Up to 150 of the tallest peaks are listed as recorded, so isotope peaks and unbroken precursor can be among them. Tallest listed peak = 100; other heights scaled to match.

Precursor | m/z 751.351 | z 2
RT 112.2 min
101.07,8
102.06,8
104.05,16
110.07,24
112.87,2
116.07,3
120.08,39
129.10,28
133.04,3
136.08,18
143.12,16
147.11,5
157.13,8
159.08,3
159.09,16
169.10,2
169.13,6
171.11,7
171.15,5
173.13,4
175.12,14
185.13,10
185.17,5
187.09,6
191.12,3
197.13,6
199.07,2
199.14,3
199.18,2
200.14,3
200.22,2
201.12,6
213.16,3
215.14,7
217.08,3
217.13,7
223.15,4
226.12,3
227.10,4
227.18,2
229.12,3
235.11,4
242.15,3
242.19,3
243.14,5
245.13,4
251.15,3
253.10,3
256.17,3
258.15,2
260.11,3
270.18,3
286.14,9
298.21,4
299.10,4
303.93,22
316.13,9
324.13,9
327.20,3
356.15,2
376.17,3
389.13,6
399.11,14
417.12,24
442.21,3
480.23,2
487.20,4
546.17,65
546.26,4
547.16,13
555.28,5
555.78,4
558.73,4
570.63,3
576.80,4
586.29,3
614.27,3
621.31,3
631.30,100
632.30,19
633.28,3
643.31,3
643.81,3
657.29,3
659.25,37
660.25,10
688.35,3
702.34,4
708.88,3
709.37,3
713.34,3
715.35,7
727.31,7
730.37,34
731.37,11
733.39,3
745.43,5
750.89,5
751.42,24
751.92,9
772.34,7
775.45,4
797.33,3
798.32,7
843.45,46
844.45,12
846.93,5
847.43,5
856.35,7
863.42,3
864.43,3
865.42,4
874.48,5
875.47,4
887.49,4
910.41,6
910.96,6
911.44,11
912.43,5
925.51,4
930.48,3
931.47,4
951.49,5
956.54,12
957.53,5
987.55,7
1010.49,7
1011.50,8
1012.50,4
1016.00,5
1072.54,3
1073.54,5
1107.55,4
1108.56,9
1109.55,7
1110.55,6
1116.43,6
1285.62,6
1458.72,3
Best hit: C(pyrocam)SWEILVPNMNR
ID confidence: 0.70
Neutral mass: 1500.687 Da
Peak labels:
y5 631.30
b4 546.17
y7 843.45
b5 659.25
y6 730.37
b3 417.12
y5 iso1 632.30
Imm-W 159.09
Imm-M 104.05
b3-H2O 399.11
y1 175.12
b4 iso1 547.16
y7 iso1 844.45
y8 956.54
y6 iso1 731.37
b5 iso1 660.25
WE internal 316.13
Imm-E 102.06
EI-CO internal 215.14
b6 772.34
VP-CO internal 169.13
VP internal 197.13
a3 389.13
LV-CO internal 185.17
EI internal 243.14
y5-NH3 614.27
LV internal 213.16
y6-NH3 713.34
IL-CO internal 199.18
IL internal 227.18

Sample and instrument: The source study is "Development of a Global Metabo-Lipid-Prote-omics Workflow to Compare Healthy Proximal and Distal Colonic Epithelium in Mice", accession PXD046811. Derived from Mus musculus. Sample details: genotype: wild type; health: healthy. Enzyme: trypsin. Note that the data were acquired on Q Exactive HF-X with HCD fragmentation.